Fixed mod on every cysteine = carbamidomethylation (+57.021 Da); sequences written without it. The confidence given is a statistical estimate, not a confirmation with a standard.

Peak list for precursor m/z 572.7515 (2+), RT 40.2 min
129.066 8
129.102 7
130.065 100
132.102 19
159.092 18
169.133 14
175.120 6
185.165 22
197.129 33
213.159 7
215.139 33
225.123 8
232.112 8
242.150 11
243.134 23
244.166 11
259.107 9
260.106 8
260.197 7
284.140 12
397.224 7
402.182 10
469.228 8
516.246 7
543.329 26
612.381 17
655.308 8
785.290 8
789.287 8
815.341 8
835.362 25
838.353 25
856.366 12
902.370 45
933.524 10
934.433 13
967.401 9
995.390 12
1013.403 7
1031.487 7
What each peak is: {"132.102": "y1", "159.092": "imm W", "215.139": "a2", "225.123": "b2-H2O", "243.134": "b2", "469.228": "y4", "655.308": "y5", "815.341": "y6", "902.370": "y7", "995.390": "b8-H2O", "1013.403": "b8"}
Rank 1: EISCWSVEL plus a sodium ion in place of a proton (+21.982 Da), site not determined (prob. 90%)
Precursor neutral mass: 1143.488 Da

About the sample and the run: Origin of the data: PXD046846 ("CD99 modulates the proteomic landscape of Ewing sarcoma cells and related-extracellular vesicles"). Organism(s): Homo sapiens. Experimental condition: strain: TC-71; material: extracellular vesicles from cell culture medium; health: Ewing sarcoma; medium: IMDM with 10% vesicle-depleted fetal bovine serum; time: 24 h conditioning; extract: RIPA lysate, tryptic digest. For digestion, trypsin was used. Data were collected on Q Exactive.